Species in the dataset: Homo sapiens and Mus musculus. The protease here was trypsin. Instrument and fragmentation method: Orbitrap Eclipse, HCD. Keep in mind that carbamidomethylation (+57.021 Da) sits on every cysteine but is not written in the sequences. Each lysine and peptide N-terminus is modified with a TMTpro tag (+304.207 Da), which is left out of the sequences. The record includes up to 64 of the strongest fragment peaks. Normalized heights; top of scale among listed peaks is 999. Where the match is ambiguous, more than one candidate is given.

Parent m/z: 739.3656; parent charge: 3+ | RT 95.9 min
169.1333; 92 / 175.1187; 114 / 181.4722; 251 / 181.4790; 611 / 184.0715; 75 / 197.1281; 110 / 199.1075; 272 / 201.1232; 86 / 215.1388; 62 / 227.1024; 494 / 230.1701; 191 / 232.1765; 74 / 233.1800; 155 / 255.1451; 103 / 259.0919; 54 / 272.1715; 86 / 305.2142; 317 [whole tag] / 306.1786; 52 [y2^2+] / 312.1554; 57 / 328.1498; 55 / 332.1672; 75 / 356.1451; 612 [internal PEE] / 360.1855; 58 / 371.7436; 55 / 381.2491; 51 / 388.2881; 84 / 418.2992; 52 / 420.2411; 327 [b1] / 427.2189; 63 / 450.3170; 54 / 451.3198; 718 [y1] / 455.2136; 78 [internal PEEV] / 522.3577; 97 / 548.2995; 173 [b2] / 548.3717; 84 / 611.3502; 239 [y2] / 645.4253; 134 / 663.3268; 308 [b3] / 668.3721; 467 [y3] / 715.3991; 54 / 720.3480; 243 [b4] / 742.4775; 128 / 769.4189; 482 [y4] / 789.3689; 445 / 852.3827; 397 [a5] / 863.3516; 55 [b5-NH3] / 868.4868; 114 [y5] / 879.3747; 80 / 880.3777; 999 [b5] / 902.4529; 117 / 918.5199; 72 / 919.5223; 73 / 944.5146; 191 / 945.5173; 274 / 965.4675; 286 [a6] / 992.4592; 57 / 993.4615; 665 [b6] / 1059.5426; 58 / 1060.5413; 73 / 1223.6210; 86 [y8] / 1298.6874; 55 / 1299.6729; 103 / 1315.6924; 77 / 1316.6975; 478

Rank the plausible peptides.
DQDGCLPEEVTGCK (99%)

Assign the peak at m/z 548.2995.
The peak at m/z 548.2995 is the ion b2, which here means the first 2 residues (DQ), charge 1+.

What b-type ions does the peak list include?
b1, b2, b3, b4, b5 and b6.

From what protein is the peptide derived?
Acyl-CoA-binding domain-containing protein 6 (ACBD6, Q9BR61, Homo sapiens), residues 255 to 268 (not unique: other genes encoding it, 1).